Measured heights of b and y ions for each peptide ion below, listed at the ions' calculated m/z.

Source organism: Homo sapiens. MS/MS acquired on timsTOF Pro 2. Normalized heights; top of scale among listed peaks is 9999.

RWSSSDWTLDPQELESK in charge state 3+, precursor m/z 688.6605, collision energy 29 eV
343.19:2356 [b2]
363.19:3506 [y3]
415.72:9999 [y7^2]
430.22:603 [b3]
453.20:2644 [b7^2]
473.23:4970 [y8^2]
476.27:1379 [y4]
503.72:776 [b8^2]
517.25:3047 [b4]
529.77:5659 [y9^2]
560.26:3420 [b9^2]
580.30:3850 [y10^2]
604.28:1781 [b5]
605.31:2069 [y5]
617.78:3361 [b10^2]
666.30:3361 [b11^2]
719.31:2184 [b6]
730.33:3620 [b12^2]
733.37:3706 [y6]
794.85:2844 [b13^2]
817.88:2815 [y14^2]
830.43:6235 [y7]
905.39:4194 [b7]
945.45:4970 [y8]
959.43:575 [b16^2]
1006.44:2700 [b8]
1058.54:3420 [y9]
1119.52:1006 [b9]
1159.58:2156 [y10]
1234.55:2442 [b10]

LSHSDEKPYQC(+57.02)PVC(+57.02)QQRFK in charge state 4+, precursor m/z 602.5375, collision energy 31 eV
338.18:1948 [b3]
399.19:3713 [b7^2]
425.21:2597 [b4]
433.72:3247 [y6^2]
447.72:1662 [b8^2]
450.28:649 [y3]
483.25:1948 [y7^2]
529.25:5400 [b9^2]
531.78:9999 [y8^2]
540.24:3767 [b5]
578.34:4780 [y4]
593.28:2597 [b10^2]
611.79:3169 [y9^2]
669.28:2597 [b6]
673.30:3869 [b11^2]
675.82:4780 [y10^2]
706.40:3791 [y5]
721.82:2986 [b12^2]
757.36:6518 [y11^2]
771.36:1974 [b13^2]
797.38:3532 [b7]
805.88:2883 [y12^2]
866.43:8490 [y6]
869.93:1610 [y13^2]
894.43:1844 [b8]
934.45:1870 [y14^2]
965.50:1792 [y7]
991.96:1637 [y15^2]
1035.48:2312 [y16^2]
1057.48:1662 [b17^2]
1057.49:1974 [b9]
1062.55:6181 [y8]
1222.58:1221 [y9]
1350.64:1247 [y10]

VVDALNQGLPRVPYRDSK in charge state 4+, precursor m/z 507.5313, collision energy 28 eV
498.29:4665 [b5]
559.31:3674 [y9^2]
644.36:3259 [y11^2]
668.34:2364 [y5]
708.39:6518 [y12^2]
765.39:1885 [y6]
765.41:9999 [y13^2]
821.95:2364 [y14^2]
857.47:2619 [y15^2]
864.46:2108 [y7]
914.99:3066 [y16^2]
964.52:3164 [y17^2]

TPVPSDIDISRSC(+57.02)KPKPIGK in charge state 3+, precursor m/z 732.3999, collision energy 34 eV
199.11:7446 [b2]
298.18:6596 [b3]
414.27:7021 [y4]
542.37:1701 [y5]
799.96:6171 [y14^2]
857.47:5600 [y15^2]
900.99:6030 [y16^2]
949.51:9999 [y17^2]
999.05:7729 [y18^2]